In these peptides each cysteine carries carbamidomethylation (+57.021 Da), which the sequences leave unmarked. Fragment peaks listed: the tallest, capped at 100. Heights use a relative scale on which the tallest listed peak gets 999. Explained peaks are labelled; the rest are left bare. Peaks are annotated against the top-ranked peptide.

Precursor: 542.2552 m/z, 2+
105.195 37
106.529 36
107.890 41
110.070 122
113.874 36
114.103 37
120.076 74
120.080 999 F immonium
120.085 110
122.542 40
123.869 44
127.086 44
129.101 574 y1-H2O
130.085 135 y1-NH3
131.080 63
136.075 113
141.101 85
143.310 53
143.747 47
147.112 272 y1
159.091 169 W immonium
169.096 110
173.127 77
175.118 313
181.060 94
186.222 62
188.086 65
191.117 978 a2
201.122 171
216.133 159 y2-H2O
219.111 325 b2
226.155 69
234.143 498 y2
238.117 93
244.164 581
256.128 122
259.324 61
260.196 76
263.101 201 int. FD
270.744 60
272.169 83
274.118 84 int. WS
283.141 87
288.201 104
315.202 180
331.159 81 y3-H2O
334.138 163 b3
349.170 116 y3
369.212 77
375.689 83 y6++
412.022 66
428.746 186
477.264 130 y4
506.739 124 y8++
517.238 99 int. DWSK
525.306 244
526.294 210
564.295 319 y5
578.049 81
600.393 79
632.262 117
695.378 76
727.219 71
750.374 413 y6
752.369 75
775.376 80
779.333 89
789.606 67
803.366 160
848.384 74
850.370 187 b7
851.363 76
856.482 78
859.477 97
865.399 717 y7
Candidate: AFDWSKDSK, probability 99%
Modified residues: none | Theoretical neutral mass: 1082.5033 Da | Precursor error: -6.8 ppm | Bond coverage: 8 of 8 | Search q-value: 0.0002 | From protein: Peptidase family S9B, dipeptidylpeptidase IV domain protein (Fjoh_1419, A5FK22) | Organism: Flavobacterium johnsoniae | Observed mass: 1082.496 Da | Residues the ladder does not order: none

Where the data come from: Source organism: Flavobacterium johnsoniae UW101. Sample conditions: strain: UW101; material: soluble fraction; extract: SDS-PAGE gel bands, trypsin digest. Peptides were produced with trypsin as the protease. Mass spectrometer: Orbitrap Fusion Lumos.